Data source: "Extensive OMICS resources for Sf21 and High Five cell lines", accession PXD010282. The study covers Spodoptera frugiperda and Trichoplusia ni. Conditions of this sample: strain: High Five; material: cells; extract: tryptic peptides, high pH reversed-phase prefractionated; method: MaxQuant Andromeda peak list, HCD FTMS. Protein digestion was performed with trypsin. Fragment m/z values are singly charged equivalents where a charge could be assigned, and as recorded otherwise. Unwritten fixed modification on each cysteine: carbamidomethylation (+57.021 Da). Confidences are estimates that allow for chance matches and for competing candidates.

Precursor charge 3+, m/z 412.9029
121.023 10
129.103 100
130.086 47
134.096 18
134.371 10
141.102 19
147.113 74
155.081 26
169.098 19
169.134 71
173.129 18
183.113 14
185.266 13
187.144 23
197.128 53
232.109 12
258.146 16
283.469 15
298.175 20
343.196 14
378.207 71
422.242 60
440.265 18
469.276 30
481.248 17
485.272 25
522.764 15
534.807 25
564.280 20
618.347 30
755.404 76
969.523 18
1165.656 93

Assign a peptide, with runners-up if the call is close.
APVTIHETLQK
Conf.: 99%

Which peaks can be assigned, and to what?
129.10 = y1-H2O, 130.09 = y1-NH3, 141.10 = a2, 147.11 = y1, 169.10 = b2, 169.13 = internal PV-CO, 197.13 = internal PV, 258.15 = y2-NH3, 298.18 = internal PVT, 343.20 = internal TLQ, 378.21 = y6^2+, 485.27 = y8^2+, 534.81 = y9^2+, 618.35 = y5, 755.40 = y6, 1165.66 = y10

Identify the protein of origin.
Mediator of RNA polymerase II transcription subunit 24 (LOC118277876, A0A2H1WYQ2, Spodoptera frugiperda), residues 216 to 226 (other genes whose proteins hold it: 1).

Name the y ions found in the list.
y1, y5, y6, y8, y9 and y10.